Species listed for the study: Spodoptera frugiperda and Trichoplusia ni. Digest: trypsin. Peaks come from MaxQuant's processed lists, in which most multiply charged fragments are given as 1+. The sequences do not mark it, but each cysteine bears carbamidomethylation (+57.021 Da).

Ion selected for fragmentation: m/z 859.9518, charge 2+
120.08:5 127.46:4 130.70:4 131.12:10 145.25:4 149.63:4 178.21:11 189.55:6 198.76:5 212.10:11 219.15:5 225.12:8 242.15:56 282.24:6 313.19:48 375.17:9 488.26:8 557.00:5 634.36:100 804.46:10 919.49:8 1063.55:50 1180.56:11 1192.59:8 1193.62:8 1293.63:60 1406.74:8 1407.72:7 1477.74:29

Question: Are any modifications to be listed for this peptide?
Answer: No, there is none to report.

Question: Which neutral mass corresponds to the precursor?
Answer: Neutral mass = 2 × (m/z − 1.00728) = 1717.889 Da.

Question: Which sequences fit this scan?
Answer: LQALTEGSDGLPNYLK
Estimated probability: 0.99
Next best: none

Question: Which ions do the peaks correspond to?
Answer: 634.36 = y5 | 804.46 = y7 | 919.49 = y8 | 1063.55 = y10 | 1192.59 = y11 | 1293.63 = y12 | 1477.74 = y14 | 242.15 = b2 | 313.19 = b3 | 225.12 = b2-NH3 | 212.10 = internal-PN | 375.17 = internal-PNY

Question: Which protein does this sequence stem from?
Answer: WD repeat-containing protein 37 (LOC118275627, A0A2H1VSM3, Spodoptera frugiperda), residues 8 to 23; it is shared, with other genes numbering 1.

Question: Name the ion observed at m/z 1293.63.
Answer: The ion observed at m/z 1293.63 is y12. It represents the last 12 residues (TEGSDGLPNYLK), charge 1+.

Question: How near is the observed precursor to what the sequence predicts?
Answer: Error in ppm: +0.2 (calculated m/z 859.9516).